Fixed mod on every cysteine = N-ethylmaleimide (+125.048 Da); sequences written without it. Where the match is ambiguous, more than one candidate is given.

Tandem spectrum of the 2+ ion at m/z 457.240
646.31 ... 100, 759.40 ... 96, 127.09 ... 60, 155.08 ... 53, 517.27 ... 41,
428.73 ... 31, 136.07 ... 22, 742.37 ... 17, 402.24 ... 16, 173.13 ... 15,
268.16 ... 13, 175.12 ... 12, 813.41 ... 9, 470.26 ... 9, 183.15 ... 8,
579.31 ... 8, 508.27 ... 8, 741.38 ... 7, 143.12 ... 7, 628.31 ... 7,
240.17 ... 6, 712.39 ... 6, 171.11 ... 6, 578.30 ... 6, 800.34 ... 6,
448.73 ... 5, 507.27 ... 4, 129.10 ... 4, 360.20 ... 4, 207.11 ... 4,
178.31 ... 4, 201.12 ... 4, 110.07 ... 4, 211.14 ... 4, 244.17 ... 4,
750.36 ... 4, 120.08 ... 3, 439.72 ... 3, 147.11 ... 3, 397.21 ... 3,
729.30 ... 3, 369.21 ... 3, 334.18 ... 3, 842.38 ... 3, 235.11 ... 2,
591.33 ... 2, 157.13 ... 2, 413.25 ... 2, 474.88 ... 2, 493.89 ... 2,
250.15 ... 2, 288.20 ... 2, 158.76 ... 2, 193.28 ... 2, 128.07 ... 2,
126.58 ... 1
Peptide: GPLEDNLR
Confidence in the match: 0.99
Calculated mass: 912.4665 Da
Labelled peaks: y1 175.12, y2 288.20, y3 402.24, y4 517.27, y5 646.31, y6 759.40, y7++ 428.73, b2 155.08, b3 268.16, b4 397.21, y5-H2O 628.31, y6-NH3 742.37, b3-H2O 250.15, a2 127.09, a3 240.17, a4 369.21, precursor-NH3++ 448.73, int. PL-CO 183.15, int. PL 211.14

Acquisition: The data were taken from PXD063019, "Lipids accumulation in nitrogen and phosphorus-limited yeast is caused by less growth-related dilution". Organisms in this study: Yarrowia lipolytica and Rhodotorula toruloides. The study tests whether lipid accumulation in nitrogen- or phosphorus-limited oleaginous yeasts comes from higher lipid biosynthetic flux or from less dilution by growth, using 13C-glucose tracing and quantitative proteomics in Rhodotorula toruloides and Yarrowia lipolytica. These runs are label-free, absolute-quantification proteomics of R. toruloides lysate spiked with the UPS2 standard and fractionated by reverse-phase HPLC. Sample details: strain: IFO0880; material: cells; method: label-free data-dependent acquisition, Orbitrap Fusion Lumos. Proteolytic enzyme: trypsin. Frag. method: HCD.